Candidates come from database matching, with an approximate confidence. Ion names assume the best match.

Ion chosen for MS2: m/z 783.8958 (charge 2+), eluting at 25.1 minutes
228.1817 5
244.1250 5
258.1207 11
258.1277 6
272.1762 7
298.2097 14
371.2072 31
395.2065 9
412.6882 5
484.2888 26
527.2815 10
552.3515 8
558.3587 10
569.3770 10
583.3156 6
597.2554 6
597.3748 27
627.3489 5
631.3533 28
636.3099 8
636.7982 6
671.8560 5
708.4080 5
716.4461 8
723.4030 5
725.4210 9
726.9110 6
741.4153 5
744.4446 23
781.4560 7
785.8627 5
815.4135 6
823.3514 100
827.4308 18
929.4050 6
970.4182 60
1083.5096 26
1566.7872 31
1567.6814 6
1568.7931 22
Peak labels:
395.2065,y3
597.2554,y5
823.3514,y7
970.4182,y8
1083.5096,y9
298.2097,b3
484.2888,b4
597.3748,b5
744.4446,b6
569.3770,a5
716.4461,a6
1566.7872,p
258.1207,AW internal
371.2072,LAW internal
Candidate sequences:
1. ILAWLFPESN[Deamidated]GYR, probability 95%
Mods: deamidation on N10; Chemical formula: C75H107N17O20; Monoisotopic mass: 1565.7878 Da; Precursor mass error: -6.9 ppm; Share of listed intensity explained: 64%; Backbone bonds with an ion: 6 of 12; Organism: Akkermansia muciniphila

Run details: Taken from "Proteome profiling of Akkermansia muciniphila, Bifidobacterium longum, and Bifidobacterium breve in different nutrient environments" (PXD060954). The material is from Akkermansia muciniphila ATCC BAA-835. Conditions of this sample: strain: ATCC BAA-835; treatment: monoculture; medium: BHI base medium; material: cell pellet; time: 24 h. The proteins underwent trypsin digestion. Acquisition instrument: timsTOF Pro.